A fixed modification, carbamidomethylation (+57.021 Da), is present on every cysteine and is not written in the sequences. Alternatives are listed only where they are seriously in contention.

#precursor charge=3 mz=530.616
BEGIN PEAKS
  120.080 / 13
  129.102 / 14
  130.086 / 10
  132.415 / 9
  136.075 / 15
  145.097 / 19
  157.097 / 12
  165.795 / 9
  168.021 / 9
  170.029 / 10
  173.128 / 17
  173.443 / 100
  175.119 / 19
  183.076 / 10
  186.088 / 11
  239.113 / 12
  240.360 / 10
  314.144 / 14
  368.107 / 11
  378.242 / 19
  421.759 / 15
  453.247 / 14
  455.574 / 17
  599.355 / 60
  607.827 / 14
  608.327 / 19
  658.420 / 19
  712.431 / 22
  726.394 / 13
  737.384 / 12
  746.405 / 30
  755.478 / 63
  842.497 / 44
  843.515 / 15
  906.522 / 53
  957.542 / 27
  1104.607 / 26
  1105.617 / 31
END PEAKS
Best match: ATNAQFDSPEILKR (highly likely)
Mods: none
Molecular formula: C69H112N20O23
Monoisotopic mass: 1588.8209 Da
Neutral mass: 1588.826 Da
Fragment assignments: imm F 120.080; a2 145.097; y1 175.119; int. NAQ 314.144; y6 2+ 378.242; y7 2+ 421.759; y10-H2O 2+ 607.827; y10-NH3 2+ 608.327; y5 658.420; y6 755.478; y8 957.542; y9 1104.607; y9 isotope 1105.617

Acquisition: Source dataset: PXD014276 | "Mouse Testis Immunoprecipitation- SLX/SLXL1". This one is from Mus musculus. Experimental condition: material: testis lysate; treatment: SLX/SLXL1 antibody immunoprecipitation. Protein digestion was performed with trypsin. MS2 fragmentation method: HCD.